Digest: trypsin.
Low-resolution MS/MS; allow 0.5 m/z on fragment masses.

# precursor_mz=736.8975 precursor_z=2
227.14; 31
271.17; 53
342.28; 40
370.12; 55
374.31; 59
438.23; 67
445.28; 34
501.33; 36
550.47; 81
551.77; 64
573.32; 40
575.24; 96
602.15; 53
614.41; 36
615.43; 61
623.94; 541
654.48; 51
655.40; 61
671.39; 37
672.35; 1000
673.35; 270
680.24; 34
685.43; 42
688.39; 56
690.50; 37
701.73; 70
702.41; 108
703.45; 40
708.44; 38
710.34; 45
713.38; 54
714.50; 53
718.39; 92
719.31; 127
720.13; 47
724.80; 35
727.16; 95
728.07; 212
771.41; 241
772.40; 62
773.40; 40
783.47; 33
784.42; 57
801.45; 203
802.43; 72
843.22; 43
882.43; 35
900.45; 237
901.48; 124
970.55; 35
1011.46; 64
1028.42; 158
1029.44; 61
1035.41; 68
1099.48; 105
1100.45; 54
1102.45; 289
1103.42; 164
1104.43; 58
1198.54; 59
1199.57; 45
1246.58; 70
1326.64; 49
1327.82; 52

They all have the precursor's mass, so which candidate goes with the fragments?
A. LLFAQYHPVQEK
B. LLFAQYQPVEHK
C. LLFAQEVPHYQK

C, namely LLFAQEVPHYQK. Count the b and y ions that match: 13 for A, 12 for B and 20 for C.

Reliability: secure
Labelled peaks: 672.35 (y5) | 623.94 (y10(2+)) | 673.35 (y5+i) | 771.41 (y6) | 900.45 (y7) | 728.07 (parent-18(2+)) | 801.45 (b7) | 1028.42 (y8) | 901.48 (y7+i) | 702.41 (b6) | 1099.48 (y9) | 575.24 (y4) | 550.47 (y9(2+)) | 802.43 (b7+i) | 1246.58 (y10) | 1035.41 (b9) | 438.23 (y3) | 1011.46 (y8-17) | 772.40 (y6+i) | 1029.44 (y8+i) | 374.31 (b3) | 1198.54 (b10) | 784.42 (b7-17) | 1100.45 (y9+i) | 1326.64 (b11) | 1199.57 (b10+i) | 685.43 (b6-17) | 573.32 (b5) | 703.45 (b6+i) | 882.43 (y7-18) | 445.28 (b4) | 783.47 (b7-18) | 227.14 (b2)